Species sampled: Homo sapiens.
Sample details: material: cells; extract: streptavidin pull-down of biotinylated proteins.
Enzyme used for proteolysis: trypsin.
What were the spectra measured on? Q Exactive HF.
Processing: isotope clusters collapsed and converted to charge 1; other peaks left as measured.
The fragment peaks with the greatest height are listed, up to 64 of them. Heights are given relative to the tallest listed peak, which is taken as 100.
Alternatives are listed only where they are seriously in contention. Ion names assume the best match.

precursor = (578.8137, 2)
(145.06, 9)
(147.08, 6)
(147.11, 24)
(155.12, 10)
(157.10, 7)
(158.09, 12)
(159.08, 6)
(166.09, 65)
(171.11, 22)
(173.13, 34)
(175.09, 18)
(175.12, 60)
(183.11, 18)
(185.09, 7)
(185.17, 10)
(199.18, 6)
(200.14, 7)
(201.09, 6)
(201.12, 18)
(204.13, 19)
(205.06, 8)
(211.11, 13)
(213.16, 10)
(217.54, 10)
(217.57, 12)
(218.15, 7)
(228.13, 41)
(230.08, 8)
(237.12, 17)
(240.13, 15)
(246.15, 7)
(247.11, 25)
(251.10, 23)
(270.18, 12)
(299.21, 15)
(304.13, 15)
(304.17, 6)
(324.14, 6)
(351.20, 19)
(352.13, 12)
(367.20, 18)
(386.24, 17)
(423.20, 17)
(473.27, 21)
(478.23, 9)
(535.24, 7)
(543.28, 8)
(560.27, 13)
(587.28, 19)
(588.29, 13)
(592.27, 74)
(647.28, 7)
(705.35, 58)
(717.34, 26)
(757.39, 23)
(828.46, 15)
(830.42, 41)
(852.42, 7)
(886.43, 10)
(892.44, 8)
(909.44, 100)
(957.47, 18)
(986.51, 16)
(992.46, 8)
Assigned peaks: 147.11 (y1) | 218.15 (y2) | 386.24 (y4) | 473.27 (y5) | 588.29 (y6) | 717.34 (y7) | 830.42 (y8) | 986.51 (y10) | 171.11 (b2) | 228.13 (b3) | 201.12 (y2-NH3) | 200.14 (a3) | 240.13 (PAA internal) | 270.18 (GVL internal)
Match: VAGVLEDSPAAK
Est. probability: 99%
Elemental formula: C50H85N13O18; Precursor error: -0.6 ppm; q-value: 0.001; Protein: Tight junction protein 1 (TJP1, Q07157); Location: 447-458; Neutral mass: 1155.613 Da; Termini: one end was not made by the enzyme